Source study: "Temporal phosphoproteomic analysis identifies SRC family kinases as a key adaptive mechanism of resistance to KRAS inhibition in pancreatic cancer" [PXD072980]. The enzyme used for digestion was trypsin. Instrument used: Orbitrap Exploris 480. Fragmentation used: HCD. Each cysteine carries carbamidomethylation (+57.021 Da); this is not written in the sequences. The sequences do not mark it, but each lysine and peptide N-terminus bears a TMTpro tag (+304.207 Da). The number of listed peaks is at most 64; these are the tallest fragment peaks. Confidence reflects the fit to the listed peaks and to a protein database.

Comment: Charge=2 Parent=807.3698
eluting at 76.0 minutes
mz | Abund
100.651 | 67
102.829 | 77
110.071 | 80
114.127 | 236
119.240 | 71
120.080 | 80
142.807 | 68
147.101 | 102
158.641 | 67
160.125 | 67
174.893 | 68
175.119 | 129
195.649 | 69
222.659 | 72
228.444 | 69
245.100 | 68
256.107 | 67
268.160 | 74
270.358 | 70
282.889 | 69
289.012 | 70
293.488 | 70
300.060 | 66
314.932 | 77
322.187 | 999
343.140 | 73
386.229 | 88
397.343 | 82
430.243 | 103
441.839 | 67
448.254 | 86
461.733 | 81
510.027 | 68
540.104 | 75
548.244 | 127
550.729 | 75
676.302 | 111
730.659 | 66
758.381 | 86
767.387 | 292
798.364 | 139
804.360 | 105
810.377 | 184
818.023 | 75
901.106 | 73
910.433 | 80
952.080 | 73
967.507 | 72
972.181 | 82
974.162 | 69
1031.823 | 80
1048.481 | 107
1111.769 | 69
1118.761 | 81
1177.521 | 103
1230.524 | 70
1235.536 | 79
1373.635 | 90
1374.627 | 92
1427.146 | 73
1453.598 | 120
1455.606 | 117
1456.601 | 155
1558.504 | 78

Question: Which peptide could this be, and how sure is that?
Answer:
1) Y[Phospho]QQPFEDFR (prob. 99%)

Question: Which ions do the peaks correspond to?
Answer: {"175.119": "y1 +R", "322.187": "y2 +F", "810.377": "y6", "548.244": "b1 +Y[Phospho]", "676.302": "b2 +Q", "804.360": "b3 +Q", "1048.481": "b5 +PF", "1177.521": "b6 +E", "758.381": "parent-H3PO4++", "798.364": "parent-H2O++", "120.080": "imm(F)"}

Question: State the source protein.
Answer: 1-phosphatidylinositol 4,5-bisphosphate phosphodiesterase gamma-1 (PLCG1, P19174), residues 1253 to 1261.

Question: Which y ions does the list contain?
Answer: y1, y2 and y6.